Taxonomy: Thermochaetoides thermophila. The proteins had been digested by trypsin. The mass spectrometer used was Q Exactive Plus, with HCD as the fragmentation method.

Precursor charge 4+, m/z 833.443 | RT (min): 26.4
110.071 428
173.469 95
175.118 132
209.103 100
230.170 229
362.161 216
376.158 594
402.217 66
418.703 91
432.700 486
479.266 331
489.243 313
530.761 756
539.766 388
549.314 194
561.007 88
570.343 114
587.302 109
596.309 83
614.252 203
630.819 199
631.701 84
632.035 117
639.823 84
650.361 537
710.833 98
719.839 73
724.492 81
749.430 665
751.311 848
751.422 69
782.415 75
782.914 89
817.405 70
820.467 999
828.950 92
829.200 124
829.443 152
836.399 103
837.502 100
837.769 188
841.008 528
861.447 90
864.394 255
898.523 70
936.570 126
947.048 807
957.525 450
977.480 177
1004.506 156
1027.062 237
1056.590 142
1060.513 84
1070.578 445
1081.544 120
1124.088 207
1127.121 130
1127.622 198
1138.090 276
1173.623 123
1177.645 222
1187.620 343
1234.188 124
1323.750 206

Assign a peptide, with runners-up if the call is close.
(ac)-ANDRDHILTLSC(cam)PDK(tmt)PGIVHAVTGVFAR (secure, 99%)

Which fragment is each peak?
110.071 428 imm. H
173.469 95 ?
175.118 132 y1
209.103 100 internal HA
230.170 229 intact tag
362.161 216 ?
376.158 594 b6^2+
402.217 66 ?
418.703 91 ?
432.700 486 b7^2+
479.266 331 y9^2+
489.243 313 b8^2+
530.761 756 b9-H2O^2+
539.766 388 b9^2+
549.314 194 y5
561.007 88 y14^3+
570.343 114 internal PDK(tmt)
587.302 109 b10-H2O^2+
596.309 83 b10^2+
614.252 203 b5
630.819 199 b11-H2O^2+
631.701 84 y16^3+
632.035 117 y16^3+ isotope
639.823 84 b11^2+
650.361 537 y6
710.833 98 b12-H2O^2+
719.839 73 b12^2+
724.492 81 ?
749.430 665 y7
751.311 848 b6
751.422 69 ?
782.415 75 ?
782.914 89 ?
817.405 70 ?
820.467 999 y8
828.950 92 ?
829.200 124 ?
829.443 152 ?
836.399 103 a7
837.502 100 internal PDK(tmt)PGI
837.769 188 b20^3+
841.008 528 y14^2+
861.447 90 b21^3+
864.394 255 b7
898.523 70 y15^2+
936.570 126 ?
947.048 807 y16^2+
957.525 450 y9
977.480 177 b8
1004.506 156 b15^2+
1027.062 237 y17^2+
1056.590 142 y10
1060.513 84 b9-H2O
1070.578 445 y18^2+
1081.544 120 b17^2+
1124.088 207 ?
1127.121 130 y19^2+
1127.622 198 y19^2+ isotope
1138.090 276 b18^2+
1173.623 123 ?
1177.645 222 y20^2+
1187.620 343 b19^2+
1234.188 124 y21^2+
1323.750 206 y13

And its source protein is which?
Formyltetrahydrofolate deformylase-like protein (CTHT_0010500, G0S0M1, Chaetomium thermophilum), residues 2 to 29.

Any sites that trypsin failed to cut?
After R4; 1 in total.